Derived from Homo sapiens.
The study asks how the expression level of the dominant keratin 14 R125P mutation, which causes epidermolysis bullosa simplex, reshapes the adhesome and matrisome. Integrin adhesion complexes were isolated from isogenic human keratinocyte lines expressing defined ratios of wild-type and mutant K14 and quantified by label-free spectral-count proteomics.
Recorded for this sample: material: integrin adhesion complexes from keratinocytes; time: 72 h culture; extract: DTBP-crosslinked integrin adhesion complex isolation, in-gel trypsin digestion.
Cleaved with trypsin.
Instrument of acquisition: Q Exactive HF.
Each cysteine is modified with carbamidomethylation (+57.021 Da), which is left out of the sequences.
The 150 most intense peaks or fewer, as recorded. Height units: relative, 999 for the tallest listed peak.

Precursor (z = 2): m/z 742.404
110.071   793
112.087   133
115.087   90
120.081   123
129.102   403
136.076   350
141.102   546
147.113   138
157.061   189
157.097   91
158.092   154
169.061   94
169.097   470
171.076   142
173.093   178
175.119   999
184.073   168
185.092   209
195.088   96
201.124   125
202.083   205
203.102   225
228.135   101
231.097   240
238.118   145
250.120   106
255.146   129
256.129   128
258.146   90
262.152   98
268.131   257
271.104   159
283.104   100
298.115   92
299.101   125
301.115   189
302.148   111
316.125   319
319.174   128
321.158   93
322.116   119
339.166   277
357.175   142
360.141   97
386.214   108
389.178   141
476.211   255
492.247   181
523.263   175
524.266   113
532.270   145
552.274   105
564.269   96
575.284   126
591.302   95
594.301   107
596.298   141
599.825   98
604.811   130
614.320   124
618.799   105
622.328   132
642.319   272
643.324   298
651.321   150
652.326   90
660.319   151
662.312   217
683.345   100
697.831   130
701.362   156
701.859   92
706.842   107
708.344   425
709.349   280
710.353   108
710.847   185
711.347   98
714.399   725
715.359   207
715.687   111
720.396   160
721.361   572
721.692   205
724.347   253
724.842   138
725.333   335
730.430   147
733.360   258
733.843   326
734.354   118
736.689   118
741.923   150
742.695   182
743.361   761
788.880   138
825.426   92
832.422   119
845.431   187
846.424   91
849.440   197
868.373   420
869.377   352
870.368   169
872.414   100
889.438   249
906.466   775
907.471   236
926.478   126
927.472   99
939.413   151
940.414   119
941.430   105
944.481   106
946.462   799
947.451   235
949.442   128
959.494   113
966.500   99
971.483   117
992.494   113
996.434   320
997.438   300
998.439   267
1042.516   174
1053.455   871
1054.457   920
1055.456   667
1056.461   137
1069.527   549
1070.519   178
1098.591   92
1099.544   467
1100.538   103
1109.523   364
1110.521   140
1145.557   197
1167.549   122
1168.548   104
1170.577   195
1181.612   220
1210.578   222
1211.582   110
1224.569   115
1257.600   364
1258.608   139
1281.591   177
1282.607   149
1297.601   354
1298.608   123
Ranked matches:
1. TAIPVRYPAENPR (confidence 85%)
2. something else (confidence 15%)
Molecular formula: C66H106N20O19
Monoisotopic mass: 1482.7943 Da
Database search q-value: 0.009
Protein: Arylsulfatase I (ARSI, Q5FYB1)
Organism: Homo sapiens
Observed mass: 1482.793 Da
Assigned peaks: 112.087 (imm R-NH3), 136.076 (imm Y), 158.092 (y1-NH3), 173.093 (b2), 175.119 (y1), 255.146 (y2-NH3), 386.214 (y3), 591.302 (y10-NH3++), 599.825 (y10++), 683.345 (y6), 846.424 (y7), 1098.591 (b10), 1181.612 (y10-NH3)